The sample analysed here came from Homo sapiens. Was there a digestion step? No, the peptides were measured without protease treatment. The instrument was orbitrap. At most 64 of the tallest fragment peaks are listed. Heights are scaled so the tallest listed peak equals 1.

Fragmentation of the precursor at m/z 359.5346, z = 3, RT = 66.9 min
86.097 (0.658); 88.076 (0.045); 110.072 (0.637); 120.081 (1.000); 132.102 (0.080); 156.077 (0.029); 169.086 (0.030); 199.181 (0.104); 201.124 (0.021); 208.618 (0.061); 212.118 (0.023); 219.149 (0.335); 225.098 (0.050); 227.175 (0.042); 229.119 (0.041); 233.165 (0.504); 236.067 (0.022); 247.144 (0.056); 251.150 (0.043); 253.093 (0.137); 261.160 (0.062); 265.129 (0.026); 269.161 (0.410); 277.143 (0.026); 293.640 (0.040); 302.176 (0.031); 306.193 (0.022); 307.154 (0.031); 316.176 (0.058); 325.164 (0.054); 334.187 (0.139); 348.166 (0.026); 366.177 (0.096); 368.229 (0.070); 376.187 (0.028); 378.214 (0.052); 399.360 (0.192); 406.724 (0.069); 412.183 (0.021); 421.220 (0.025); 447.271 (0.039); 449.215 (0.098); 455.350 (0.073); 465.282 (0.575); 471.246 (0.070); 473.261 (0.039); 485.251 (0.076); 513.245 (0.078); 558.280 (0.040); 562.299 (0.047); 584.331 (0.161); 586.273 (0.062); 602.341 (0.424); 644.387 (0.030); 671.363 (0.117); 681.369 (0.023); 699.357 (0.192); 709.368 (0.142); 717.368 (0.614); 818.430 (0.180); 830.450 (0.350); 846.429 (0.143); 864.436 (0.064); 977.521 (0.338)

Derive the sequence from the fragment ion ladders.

Given a precursor m/z of 359.5346 and a charge of 3+, the neutral mass equals 1075.582 Da.

With water plus a proton (19.018) as the starting point, the y ladder from the C-terminus reads:
y1 132.102: +113.084 = L/I
y2 269.161: +137.059 = H
y3 368.229: +99.068 = V
y4 465.282: +97.053 = P
y5 602.341: +137.059 = H
y6 717.368: +115.027 = D
y7 830.450: +113.082 = L/I
y8 977.521: +147.071 = F
The gap from the last y ion to the whole peptide (MH+) is 99.07, which corresponds to V

b series, read from the N-terminus, beginning at a proton (1.007):
b2 247.144: +246.137 = a gap consistent with F + V
b 709.368: +462.224 = a stretch of undetermined residues
From the final b ion to the whole peptide (MH+ minus water): 349.21 = a stretch of undetermined residues

The peptide that matches is VFIDHPVHL, with a calculated mass of 1075.581 Da. The masses do not tell L from I, so that choice is not read from the ladders.

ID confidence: 0.99
Marked peaks: y(1) at 132.102; y(2) at 269.161; y(3) at 368.229; y(4) at 465.282; y(5) at 602.341; y(6) at 717.368; y(7) at 830.450; y(8) at 977.521; b(2) at 247.144; b(6) at 709.368; y(2)-H2O at 251.150; y(4)-H2O at 447.271; y(6)-H2O at 699.357; y(7)-H2O++ at 406.724; a(2) at 219.149; a(6) at 681.369; internal ID-CO at 201.124; internal DH-CO at 225.098; internal ID at 229.119; internal FI-CO at 233.165; internal DH at 253.093; internal FI at 261.160; internal HPV at 334.187; internal IDH at 366.177; internal FID at 376.187; internal DHPV at 449.215; internal HPVH at 471.246; internal FIDH at 513.245; imm L/I at 86.097; imm H at 110.072; imm F at 120.081